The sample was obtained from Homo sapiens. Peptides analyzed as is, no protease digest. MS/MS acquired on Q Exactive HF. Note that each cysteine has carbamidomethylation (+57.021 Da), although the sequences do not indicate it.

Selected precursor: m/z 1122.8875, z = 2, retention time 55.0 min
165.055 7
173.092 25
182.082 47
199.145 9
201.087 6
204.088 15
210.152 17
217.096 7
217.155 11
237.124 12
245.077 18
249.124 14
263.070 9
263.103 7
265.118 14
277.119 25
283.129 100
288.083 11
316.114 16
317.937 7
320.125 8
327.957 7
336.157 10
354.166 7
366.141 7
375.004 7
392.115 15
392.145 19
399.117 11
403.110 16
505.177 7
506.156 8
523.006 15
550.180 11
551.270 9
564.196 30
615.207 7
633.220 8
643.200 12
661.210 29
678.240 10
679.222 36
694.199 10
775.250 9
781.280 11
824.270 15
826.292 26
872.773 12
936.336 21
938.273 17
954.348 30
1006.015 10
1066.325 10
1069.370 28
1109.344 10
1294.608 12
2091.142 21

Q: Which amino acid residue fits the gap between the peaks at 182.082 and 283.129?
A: Spacing 101.047 -> threonine (T), residue mass 101.048.

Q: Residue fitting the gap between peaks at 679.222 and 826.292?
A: The gap is 147.070, which matches phenylalanine (F), residue mass 147.068.

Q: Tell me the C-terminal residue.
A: Y, that is, tyrosine.

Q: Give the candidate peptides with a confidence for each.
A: FEDGDDFGADSDDNM[Oxidation]DEATY 99%

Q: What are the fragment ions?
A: 173.092 -> int(AT); 182.082 -> y1; 201.087 -> int(EA); 245.077 -> int(ED); 249.124 -> a2; 263.070 -> int(M[Oxidation]D); 263.103 -> int(DF); 265.118 -> y2-H2O; 277.119 -> b2; 283.129 -> y2; 288.083 -> int(DGD); 316.114 -> int(DEA); 320.125 -> int(DFG); 336.157 -> y3-H2O; 354.166 -> y3; 392.115 -> int(M[Oxidation]DE); 392.145 -> b3; 403.110 -> int(DGDD); 506.156 -> int(NM[Oxidation]DE); 564.196 -> b5; 661.210 -> b6-H2O; 679.222 -> b6; 826.292 -> b7; 936.336 -> b9-H2O; 954.348 -> b9; 1069.370 -> b10

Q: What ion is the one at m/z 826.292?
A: The peak at m/z 826.292 is b7: the first 7 residues (FEDGDDF), charge 1+.

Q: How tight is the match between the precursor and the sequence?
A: Since the calculated m/z is 1122.8871, the error works out to +0.3 ppm.